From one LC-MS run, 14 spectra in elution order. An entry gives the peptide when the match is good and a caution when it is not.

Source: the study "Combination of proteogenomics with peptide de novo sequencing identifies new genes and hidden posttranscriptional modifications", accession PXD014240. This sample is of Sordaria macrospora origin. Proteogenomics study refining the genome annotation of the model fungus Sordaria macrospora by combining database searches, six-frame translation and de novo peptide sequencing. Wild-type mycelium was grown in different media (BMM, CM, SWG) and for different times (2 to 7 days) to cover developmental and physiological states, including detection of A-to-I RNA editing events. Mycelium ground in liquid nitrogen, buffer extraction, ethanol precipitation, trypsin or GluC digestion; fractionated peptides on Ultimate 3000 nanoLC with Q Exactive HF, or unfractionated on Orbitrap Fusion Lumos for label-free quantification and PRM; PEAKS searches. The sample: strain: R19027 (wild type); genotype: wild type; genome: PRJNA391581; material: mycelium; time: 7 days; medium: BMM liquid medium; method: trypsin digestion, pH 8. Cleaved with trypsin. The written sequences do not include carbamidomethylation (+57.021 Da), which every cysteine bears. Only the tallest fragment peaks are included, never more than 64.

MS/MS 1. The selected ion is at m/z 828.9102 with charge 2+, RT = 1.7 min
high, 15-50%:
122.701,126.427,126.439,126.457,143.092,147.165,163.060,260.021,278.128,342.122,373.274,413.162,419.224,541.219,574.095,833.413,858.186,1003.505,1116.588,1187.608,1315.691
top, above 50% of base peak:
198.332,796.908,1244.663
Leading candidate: M[+15.9949]GHAGAIVAGGKGDANSK (strong)
Explained peaks: 342.122 -> b(3), 413.162 -> b(4), 419.224 -> y(4), 541.219 -> b(6), 796.908 -> precursor-CH4SO++, 833.413 -> y(9), 1003.505 -> y(11), 1116.588 -> y(12), 1244.663 -> y(14), 1315.691 -> y(15)

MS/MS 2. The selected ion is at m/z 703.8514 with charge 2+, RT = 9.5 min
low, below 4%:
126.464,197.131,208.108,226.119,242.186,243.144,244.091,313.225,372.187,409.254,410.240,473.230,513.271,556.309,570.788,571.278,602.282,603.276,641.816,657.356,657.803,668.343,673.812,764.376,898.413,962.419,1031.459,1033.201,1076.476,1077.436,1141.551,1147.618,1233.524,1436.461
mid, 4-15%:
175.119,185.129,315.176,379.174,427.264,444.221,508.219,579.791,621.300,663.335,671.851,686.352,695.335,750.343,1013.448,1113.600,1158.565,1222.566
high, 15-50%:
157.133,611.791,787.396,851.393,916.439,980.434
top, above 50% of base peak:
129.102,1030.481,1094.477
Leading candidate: AIKNETELEGM[+15.9949]R (very strong)
Explained peaks: 157.133 -> a(2), 175.119 -> y(1), 185.129 -> b(2), 242.186 -> int IK, 243.144 -> int KN, 244.091 -> int NE, 313.225 -> b(3), 315.176 -> y(3)-CH4SO, 372.187 -> int KNE, 379.174 -> y(3), 409.254 -> b(4)-H2O, 410.240 -> b(4)-NH3, 427.264 -> b(4), 444.221 -> y(4)-CH4SO, 508.219 -> y(4), 556.309 -> b(5), 579.791 -> y(10)-CH4SO++, 603.276 -> y(10)-NH3++, 611.791 -> y(10)++, 621.300 -> y(5), 657.356 -> b(6), 671.851 -> precursor-CH4SO++, 695.335 -> precursor-NH3++, 750.343 -> y(6), 787.396 -> y(7)-CH4SO, 851.393 -> y(7), 916.439 -> y(8)-CH4SO, 962.419 -> y(8)-H2O, 980.434 -> y(8), 1030.481 -> y(9)-CH4SO, 1076.476 -> y(9)-H2O, 1094.477 -> y(9), 1222.566 -> y(10)

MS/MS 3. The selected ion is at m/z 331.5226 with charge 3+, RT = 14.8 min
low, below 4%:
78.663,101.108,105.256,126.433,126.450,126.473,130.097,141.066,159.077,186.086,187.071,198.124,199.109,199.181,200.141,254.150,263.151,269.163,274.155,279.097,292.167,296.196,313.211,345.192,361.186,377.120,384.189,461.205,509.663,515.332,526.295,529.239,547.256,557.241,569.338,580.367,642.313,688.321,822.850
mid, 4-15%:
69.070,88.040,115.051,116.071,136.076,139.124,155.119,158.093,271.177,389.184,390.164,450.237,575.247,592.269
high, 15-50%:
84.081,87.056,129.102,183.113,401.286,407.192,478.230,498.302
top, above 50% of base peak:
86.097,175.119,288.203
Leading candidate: KYDANLIR (very strong)
Explained peaks: 84.081 -> Imm-K-NH3, 86.097 -> Imm-L/I, 87.056 -> Imm-N, 88.040 -> Imm-D, 101.108 -> a(1), 136.076 -> Imm-Y, 158.093 -> y(1)-NH3, 159.077 -> int DA-CO, 175.119 -> y(1), 186.086 -> int AN, 187.071 -> int DA, 271.177 -> y(2)-NH3, 274.155 -> b(2)-H2O, 279.097 -> int YD, 288.203 -> y(2), 292.167 -> b(2), 389.184 -> b(3)-H2O, 390.164 -> b(3)-NH3, 401.286 -> y(3), 407.192 -> b(3), 450.237 -> a(4), 461.205 -> b(4)-NH3, 478.230 -> b(4), 498.302 -> y(4)-NH3, 515.332 -> y(4), 569.338 -> y(5)-NH3, 575.247 -> b(5)-NH3, 592.269 -> b(5)

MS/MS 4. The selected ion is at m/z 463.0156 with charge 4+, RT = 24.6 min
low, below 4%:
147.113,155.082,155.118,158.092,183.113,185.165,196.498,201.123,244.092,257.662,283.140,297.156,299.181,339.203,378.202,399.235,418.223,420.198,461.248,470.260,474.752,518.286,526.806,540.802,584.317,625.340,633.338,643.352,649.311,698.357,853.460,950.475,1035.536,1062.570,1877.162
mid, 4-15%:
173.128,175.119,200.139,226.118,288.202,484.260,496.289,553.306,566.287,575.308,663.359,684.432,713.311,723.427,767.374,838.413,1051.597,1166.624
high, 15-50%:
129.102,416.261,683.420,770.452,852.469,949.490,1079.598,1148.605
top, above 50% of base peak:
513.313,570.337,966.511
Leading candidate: KAARPAQENISLGPQIR (very strong)
Explained peaks: 155.082 -> int GP, 158.092 -> y(1)-NH3, 173.128 -> int IS-CO, 175.119 -> y(1), 183.113 -> b(2)-NH3, 200.139 -> b(2), 201.123 -> int IS, 226.118 -> int PQ, 244.092 -> int EN, 283.140 -> int GPQ, 288.202 -> y(2), 297.156 -> int PAQ, 299.181 -> int AAR, 339.203 -> int PQI, 399.235 -> y(3)-NH3, 416.261 -> y(3), 418.223 -> b(8)-NH3++, 474.752 -> b(9)-H2O++, 496.289 -> y(4)-NH3, 513.313 -> y(4), 553.306 -> y(5)-NH3, 570.337 -> y(5), 575.308 -> b(11)-NH3++, 663.359 -> y(12)++, 683.420 -> y(6), 723.427 -> b(7), 770.452 -> y(7), 852.469 -> b(8), 949.490 -> b(9)-NH3, 966.511 -> b(9), 1051.597 -> a(10), 1062.570 -> b(10)-NH3, 1079.598 -> b(10), 1148.605 -> b(11)-H2O, 1166.624 -> b(11)

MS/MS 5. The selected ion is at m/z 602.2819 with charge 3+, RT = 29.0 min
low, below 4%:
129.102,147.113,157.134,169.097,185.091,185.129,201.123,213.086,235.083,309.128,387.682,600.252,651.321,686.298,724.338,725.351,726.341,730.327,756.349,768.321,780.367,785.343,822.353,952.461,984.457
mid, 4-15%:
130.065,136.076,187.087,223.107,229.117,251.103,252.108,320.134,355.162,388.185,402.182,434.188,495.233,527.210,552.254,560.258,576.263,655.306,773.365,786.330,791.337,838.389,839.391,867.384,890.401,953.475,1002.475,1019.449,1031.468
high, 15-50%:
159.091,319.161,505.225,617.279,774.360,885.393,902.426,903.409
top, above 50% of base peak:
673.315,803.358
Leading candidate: NHGPPGGWVETPAADGDK (very strong)
Explained peaks: 129.102 -> y(1)-H2O, 147.113 -> y(1), 159.091 -> Imm-W, 169.097 -> int PA, 201.123 -> int VE-CO, 229.117 -> int VE, 235.083 -> b(2)-NH3, 252.108 -> b(2), 309.128 -> b(3), 319.161 -> y(3), 355.162 -> int PAAD, 387.682 -> y(8)++, 402.182 -> b(8)++, 434.188 -> y(4), 495.233 -> int PPGGW, 505.225 -> y(5), 527.210 -> int PAADGD, 560.258 -> b(6), 576.263 -> y(6), 600.252 -> b(7)-NH3, 617.279 -> b(7), 655.306 -> y(7)-H2O, 673.315 -> y(7), 756.349 -> y(8)-H2O, 774.360 -> y(8), 785.343 -> b(8)-H2O, 786.330 -> b(8)-NH3, 803.358 -> b(8), 885.393 -> b(9)-NH3, 902.426 -> b(9), 903.409 -> y(9), 984.457 -> y(10)-H2O, 1002.475 -> y(10), 1031.468 -> b(10)

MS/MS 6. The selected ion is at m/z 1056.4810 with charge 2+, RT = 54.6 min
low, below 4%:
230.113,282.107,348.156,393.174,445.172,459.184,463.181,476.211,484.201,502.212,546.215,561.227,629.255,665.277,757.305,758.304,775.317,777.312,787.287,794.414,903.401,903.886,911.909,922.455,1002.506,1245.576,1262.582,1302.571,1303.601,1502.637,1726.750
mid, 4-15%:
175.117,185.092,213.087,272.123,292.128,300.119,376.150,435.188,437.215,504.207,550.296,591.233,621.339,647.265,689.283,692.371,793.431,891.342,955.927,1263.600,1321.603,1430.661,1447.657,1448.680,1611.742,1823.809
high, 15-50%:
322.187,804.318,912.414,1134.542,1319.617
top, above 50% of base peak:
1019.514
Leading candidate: TTSPDYQGQDPETAALDFR (very strong)
Explained peaks: 175.117 -> y(1), 185.092 -> b(2)-H2O, 213.087 -> int PD, 272.123 -> b(3)-H2O, 282.107 -> int SPD-H2O, 292.128 -> int YQ, 300.119 -> int SPD, 322.187 -> y(2), 376.150 -> int PDY, 437.215 -> y(3), 463.181 -> int SPDY, 484.201 -> b(5)-H2O, 502.212 -> b(5), 504.207 -> int PDYQ, 550.296 -> y(4), 561.227 -> int PDYQG, 621.339 -> y(5), 647.265 -> b(6)-H2O, 665.277 -> b(6), 689.283 -> int PDYQGQ, 692.371 -> y(6), 775.317 -> b(7)-H2O, 793.431 -> y(7), 903.401 -> y(16)-NH3++, 911.909 -> y(16)++, 922.455 -> y(8), 1002.506 -> y(9)-NH3, 1019.514 -> y(9), 1134.542 -> y(10), 1245.576 -> y(11)-NH3, 1262.582 -> y(11), 1302.571 -> y(12)-NH3, 1319.617 -> y(12), 1430.661 -> y(13)-NH3, 1447.657 -> y(13)

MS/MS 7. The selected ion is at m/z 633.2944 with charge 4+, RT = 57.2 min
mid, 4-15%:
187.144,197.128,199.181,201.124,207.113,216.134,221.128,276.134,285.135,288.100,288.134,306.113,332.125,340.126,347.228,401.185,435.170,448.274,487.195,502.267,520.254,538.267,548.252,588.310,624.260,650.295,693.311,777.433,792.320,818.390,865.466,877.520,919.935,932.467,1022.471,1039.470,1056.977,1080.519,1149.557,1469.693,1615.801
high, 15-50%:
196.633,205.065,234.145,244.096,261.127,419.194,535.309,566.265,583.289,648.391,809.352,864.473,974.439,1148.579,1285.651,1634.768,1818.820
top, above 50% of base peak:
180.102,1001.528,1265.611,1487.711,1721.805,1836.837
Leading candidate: IM[+15.9949]GTFQDSFSDHFHSEISTISK (very strong)
Explained peaks: 197.128 -> b(2)-CH4SO, 201.124 -> int IS, 205.065 -> int M[+15.9949]G, 216.134 -> y(2)-H2O, 234.145 -> y(2), 261.127 -> b(2), 276.134 -> int FQ, 285.135 -> int HF, 288.100 -> int M[+15.9949]GT-H2O, 306.113 -> int M[+15.9949]GT, 340.126 -> int SDH, 347.228 -> y(3), 401.185 -> b(4)-H2O, 419.194 -> b(4), 448.274 -> y(4), 487.195 -> int FSDH, 502.267 -> b(5)-CH4SO, 535.309 -> y(5), 538.267 -> a(5), 548.252 -> b(5)-H2O, 566.265 -> b(5), 648.391 -> y(6), 777.433 -> y(7), 792.320 -> b(7)-NH3, 809.352 -> b(7), 864.473 -> y(8), 974.439 -> y(17)-NH3++, 1001.528 -> y(9), 1148.579 -> y(10), 1285.651 -> y(11), 1469.693 -> y(13)-H2O, 1487.711 -> y(13), 1634.768 -> y(14), 1721.805 -> y(15), 1818.820 -> y(16)-H2O, 1836.837 -> y(16)

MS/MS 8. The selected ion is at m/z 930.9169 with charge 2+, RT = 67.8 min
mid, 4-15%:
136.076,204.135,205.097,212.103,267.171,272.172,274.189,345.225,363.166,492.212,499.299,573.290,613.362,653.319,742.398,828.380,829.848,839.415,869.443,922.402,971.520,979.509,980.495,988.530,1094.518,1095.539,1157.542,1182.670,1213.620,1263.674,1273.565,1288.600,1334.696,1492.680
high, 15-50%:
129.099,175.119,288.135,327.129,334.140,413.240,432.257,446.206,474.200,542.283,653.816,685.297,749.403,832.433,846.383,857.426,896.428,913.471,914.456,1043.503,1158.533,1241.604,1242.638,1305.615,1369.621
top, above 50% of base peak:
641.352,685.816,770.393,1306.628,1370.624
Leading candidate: GTFGEPNDFM[+15.9949]GM[+15.9949]ISAVR (very strong)
Explained peaks: 175.119 -> y(1), 274.189 -> y(2), 288.135 -> b(3)-H2O, 327.129 -> int PND, 334.140 -> int FGE, 345.225 -> y(3), 363.166 -> b(4), 432.257 -> y(4), 474.200 -> b(5)-H2O, 492.212 -> b(5), 685.297 -> b(7)-H2O, 749.403 -> y(7), 832.433 -> y(8)-CH4SO, 896.428 -> y(8), 922.402 -> precursor-NH3++, 979.509 -> y(9)-CH4SO, 1043.503 -> y(9), 1158.533 -> y(10), 1369.621 -> y(12), 1370.624 -> y(12) iso1

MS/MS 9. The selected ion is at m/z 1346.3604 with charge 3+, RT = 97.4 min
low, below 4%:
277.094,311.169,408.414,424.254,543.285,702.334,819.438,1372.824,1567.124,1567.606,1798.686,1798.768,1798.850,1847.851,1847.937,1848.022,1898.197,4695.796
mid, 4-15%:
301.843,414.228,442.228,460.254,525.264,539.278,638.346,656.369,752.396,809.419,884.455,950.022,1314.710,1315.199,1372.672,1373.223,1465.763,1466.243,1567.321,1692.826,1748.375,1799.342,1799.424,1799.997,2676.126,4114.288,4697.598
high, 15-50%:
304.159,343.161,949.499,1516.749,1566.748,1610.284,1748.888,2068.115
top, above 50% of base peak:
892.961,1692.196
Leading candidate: DVGAVTLYSTTGEDQYGLVGILPAGGPPVTTAVYVRDER (strong)
Explained peaks: 304.159 -> y(2), 343.161 -> b(4), 442.228 -> b(5), 525.264 -> b(6)-H2O, 543.285 -> b(6), 638.346 -> b(7)-H2O, 656.369 -> b(7), 819.438 -> b(8), 884.455 -> y(17)-NH3++, 892.961 -> y(17)++, 949.499 -> y(18)++, 1314.710 -> y(25)++, 1847.937 -> y(35)++, 2068.115 -> y(20)

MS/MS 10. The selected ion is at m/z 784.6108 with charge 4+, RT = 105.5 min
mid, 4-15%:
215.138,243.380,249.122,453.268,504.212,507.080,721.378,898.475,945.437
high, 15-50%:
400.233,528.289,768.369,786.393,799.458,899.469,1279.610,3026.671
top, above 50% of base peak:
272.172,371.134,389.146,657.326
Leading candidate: DSWMPIIEFLDDQHESYMLQEQQPR (strong)
Explained peaks: 272.172 -> y(2), 371.134 -> b(3)-H2O, 389.146 -> b(3), 400.233 -> y(3), 453.268 -> int PIIE, 528.289 -> y(4), 657.326 -> y(5), 768.369 -> y(6)-NH3, 898.475 -> y(7), 1279.610 -> y(10)

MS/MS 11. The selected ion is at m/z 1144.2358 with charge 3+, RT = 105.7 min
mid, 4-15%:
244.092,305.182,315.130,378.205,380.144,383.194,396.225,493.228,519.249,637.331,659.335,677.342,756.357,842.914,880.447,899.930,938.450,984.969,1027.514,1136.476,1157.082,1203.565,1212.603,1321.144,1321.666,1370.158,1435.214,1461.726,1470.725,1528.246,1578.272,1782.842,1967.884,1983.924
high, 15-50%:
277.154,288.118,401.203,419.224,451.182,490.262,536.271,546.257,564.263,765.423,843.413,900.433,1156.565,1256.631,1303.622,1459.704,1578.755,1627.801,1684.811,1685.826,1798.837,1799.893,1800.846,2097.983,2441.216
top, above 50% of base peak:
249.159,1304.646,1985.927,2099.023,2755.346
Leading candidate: LYTDAINEAQTILWNGPAGVFEFDKFANGTK (very strong)
Explained peaks: 249.159 -> a(2), 277.154 -> b(2), 288.118 -> int TDA, 305.182 -> y(3), 315.130 -> int NEA, 378.205 -> b(3), 380.144 -> int YTD, 401.203 -> int TDAI, 419.224 -> y(4), 451.182 -> int YTDA, 490.262 -> y(5), 493.228 -> b(4), 536.271 -> a(5), 546.257 -> b(5)-H2O, 564.263 -> b(5), 637.331 -> y(6), 659.335 -> b(6)-H2O, 677.342 -> b(6), 765.423 -> y(7), 842.914 -> y(16)++, 880.447 -> y(8), 899.930 -> y(17)++, 1027.514 -> y(9), 1156.565 -> y(10), 1203.565 -> b(11)-NH3, 1303.622 -> y(11), 1459.704 -> y(13), 1627.801 -> y(15), 1684.811 -> y(16), 1685.826 -> y(16) iso1, 1798.837 -> y(17), 1967.884 -> y(18)-NH3

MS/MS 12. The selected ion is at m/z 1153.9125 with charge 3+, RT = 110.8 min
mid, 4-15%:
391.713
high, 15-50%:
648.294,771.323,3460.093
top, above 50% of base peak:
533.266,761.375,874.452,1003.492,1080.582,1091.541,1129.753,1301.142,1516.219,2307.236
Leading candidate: STKLDDEAAEQLLGGAIKDADAMLEIIDQGNSK (weak)
Explained peaks: 533.266 -> y(5), 648.294 -> y(6), 761.375 -> y(7), 874.452 -> y(8), 1003.492 -> y(9)

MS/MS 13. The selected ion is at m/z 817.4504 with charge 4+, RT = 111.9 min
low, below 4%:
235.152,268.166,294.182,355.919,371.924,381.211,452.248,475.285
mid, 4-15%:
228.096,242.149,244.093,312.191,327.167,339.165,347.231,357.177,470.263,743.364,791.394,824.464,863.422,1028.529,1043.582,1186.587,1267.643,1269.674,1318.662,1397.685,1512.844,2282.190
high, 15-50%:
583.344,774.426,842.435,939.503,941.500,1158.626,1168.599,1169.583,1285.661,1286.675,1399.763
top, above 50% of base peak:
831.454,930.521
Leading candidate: KDNTNGLVVSGTVPLTSALLQDIVGGELQSLK (strong)
Explained peaks: 242.149 -> int LQ, 244.093 -> int QD, 312.191 -> int PLT, 347.231 -> y(3), 357.177 -> int LQD, 475.285 -> y(4), 583.344 -> int PLTSAL, 743.364 -> b(7), 774.426 -> y(7), 831.454 -> y(8), 842.435 -> b(8), 930.521 -> y(9), 941.500 -> b(9), 1028.529 -> b(10), 1043.582 -> y(10), 1158.626 -> y(11), 1168.599 -> b(12)-H2O, 1169.583 -> b(12)-NH3, 1186.587 -> b(12), 1267.643 -> b(13)-H2O, 1269.674 -> y(12)-NH3, 1285.661 -> b(13), 1286.675 -> y(12), 1399.763 -> y(13), 1512.844 -> y(14)

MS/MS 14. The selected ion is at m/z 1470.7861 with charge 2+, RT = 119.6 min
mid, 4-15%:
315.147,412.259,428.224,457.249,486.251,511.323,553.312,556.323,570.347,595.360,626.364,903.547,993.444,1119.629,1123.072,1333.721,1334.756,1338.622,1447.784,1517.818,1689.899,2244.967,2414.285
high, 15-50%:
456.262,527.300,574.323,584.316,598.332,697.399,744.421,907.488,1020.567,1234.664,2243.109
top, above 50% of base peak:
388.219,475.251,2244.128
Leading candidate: AVVWAGLPSQENGNALVDVLYGLVSPSGK (strong)
Explained peaks: 315.147 -> int WAG, 388.219 -> y(4), 456.262 -> b(4), 457.249 -> y(5)-H2O, 475.251 -> y(5), 527.300 -> b(5), 556.323 -> a(6), 574.323 -> y(6), 584.316 -> b(6), 697.399 -> b(7), 744.421 -> y(8), 907.488 -> y(9), 1020.567 -> y(10), 1119.629 -> y(11), 1234.664 -> y(12), 1333.721 -> y(13), 2244.128 -> y(22), 2414.285 -> y(24)